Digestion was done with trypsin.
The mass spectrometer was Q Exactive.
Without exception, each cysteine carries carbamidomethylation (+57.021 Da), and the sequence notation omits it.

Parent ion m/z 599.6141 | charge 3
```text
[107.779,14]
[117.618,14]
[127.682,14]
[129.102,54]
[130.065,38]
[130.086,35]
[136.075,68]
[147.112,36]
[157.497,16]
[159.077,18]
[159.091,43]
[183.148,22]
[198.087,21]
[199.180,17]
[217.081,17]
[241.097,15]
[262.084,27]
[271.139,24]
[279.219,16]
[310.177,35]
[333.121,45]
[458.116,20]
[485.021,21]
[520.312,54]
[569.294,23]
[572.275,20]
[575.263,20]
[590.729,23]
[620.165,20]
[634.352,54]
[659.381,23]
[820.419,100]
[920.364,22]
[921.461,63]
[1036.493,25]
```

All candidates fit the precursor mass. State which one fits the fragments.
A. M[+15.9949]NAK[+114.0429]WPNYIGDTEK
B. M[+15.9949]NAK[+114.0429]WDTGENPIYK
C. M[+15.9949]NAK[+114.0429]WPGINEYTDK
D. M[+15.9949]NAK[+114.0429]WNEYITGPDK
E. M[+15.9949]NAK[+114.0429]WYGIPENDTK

Candidate B. Totals of matched b and y ions: 5 for A, 10 for B, 5 for C, 5 for D and 5 for E.

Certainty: very strong
Ion assignments: y_1 at 147.112, y_2 at 310.177, y_4 at 520.312, y_5 at 634.352, y_7 at 820.419, y_8 at 921.461, y_9 at 1036.493, b_2 at 262.084, b_3 at 333.121, b_4 at 575.263, y_1-H2O at 129.102, y_1-NH3 at 130.086, b_2-CH4SO at 198.087, int TG at 159.077, int DT at 217.081, immonium Y at 136.075, immonium W at 159.091